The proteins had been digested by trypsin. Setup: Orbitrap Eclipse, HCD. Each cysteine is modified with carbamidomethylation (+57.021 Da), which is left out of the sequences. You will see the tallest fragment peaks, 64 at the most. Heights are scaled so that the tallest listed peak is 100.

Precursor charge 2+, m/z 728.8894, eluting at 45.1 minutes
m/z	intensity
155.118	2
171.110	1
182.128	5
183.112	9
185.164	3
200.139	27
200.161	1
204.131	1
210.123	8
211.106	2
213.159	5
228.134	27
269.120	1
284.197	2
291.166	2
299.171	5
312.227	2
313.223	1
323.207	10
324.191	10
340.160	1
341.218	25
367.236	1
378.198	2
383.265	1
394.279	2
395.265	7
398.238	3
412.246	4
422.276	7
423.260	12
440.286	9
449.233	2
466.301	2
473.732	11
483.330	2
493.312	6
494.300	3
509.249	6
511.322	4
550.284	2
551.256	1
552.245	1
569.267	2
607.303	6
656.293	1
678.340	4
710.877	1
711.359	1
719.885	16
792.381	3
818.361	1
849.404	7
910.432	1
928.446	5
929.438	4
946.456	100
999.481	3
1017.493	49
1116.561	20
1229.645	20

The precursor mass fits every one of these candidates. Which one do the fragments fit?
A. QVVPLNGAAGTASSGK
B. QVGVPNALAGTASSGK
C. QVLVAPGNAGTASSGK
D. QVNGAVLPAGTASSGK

C, namely QVLVAPGNAGTASSGK.

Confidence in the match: high
Identified fragments: internal VL-CO (185.164); a2+ (200.139); y2+ (204.131); b2-H2O+ (210.123); b2-NH3+ (211.106); internal VL (213.159); b2+ (228.134); internal LVA (284.197); y3+ (291.166); internal VLV (312.227); a3+ (313.223); b3-H2O+ (323.207); b3-NH3+ (324.191); internal APGN (340.160); b3+ (341.218); y4+ (378.198); internal VLVA (383.265); b4-H2O+ (422.276); b4-NH3+ (423.260); b4+ (440.286); y5+ (449.233); y11++ (473.732); a5+ (483.330); b5-H2O+ (493.312); b5-NH3+ (494.300); y12++ (509.249); b5+ (511.322); y6+ (550.284); y7+ (607.303); y8+ (678.340); p-H2O++ (719.885); y9+ (792.381); y10+ (849.404); y11-H2O+ (928.446); y11-NH3+ (929.438); y11+ (946.456); y12-H2O+ (999.481); y12+ (1017.493); y13+ (1116.561); y14+ (1229.645)